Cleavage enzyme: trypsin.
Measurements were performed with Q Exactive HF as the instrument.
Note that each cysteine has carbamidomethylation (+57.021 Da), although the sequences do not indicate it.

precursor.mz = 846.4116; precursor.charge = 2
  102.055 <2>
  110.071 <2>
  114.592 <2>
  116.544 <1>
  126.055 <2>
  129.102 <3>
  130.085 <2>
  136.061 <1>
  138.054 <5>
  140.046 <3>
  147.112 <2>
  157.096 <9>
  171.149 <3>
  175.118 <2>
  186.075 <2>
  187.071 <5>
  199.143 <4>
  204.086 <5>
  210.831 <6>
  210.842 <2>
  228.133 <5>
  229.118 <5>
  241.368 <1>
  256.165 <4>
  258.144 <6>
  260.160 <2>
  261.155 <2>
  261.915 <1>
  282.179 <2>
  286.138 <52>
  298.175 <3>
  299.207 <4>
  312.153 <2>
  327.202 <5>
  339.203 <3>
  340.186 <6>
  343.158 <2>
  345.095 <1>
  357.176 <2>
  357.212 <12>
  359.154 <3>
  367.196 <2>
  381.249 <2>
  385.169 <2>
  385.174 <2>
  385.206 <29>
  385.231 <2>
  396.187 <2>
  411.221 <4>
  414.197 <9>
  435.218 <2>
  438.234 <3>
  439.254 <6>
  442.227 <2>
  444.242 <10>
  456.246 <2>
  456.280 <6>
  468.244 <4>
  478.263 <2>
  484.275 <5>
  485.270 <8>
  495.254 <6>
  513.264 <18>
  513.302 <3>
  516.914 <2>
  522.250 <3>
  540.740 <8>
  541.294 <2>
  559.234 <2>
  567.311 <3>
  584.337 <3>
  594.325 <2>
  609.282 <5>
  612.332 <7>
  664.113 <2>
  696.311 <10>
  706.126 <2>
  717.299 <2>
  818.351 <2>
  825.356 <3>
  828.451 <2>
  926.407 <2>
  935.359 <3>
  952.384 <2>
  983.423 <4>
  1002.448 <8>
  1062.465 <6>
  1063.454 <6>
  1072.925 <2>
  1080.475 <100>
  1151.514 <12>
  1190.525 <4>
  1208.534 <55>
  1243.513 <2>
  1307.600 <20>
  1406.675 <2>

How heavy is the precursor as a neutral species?
From (m/z − 1.00728) × 2 we get 1690.809 Da.

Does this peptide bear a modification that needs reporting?
No.

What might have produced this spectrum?
VGEVVGAPGTESSSSSNK
P(correct): 0.99
Could also be: none

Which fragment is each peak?
102.055 imm(E), 129.102 a2, 130.085 y1-NH3, 147.112 y1, 157.096 b2, 171.149 internal VV-CO, 187.071 internal GE, 199.143 internal VV, 228.133 internal VGA, 229.118 internal EV, 256.165 internal VVG, 258.144 a3, 261.155 y2, 286.138 b3, 327.202 internal VVGA, 357.212 a4, 367.196 b4-H2O, 385.169 internal PGTE, 385.206 b4, 435.218 y4, 456.280 a5, 484.275 b5, 513.302 a6, 522.250 y5, 540.740 y11^2, 541.294 b6, 559.234 internal PGTESS, 584.337 a7, 594.325 b7-H2O, 609.282 y6, 612.332 b7, 696.311 y7, 825.356 y8, 926.407 y9, 983.423 y10, 1062.465 y11-H2O, 1063.454 y11-NH3, 1080.475 y11, 1151.514 y12, 1190.525 y13-H2O, 1208.534 y13, 1307.600 y14, 1406.675 y15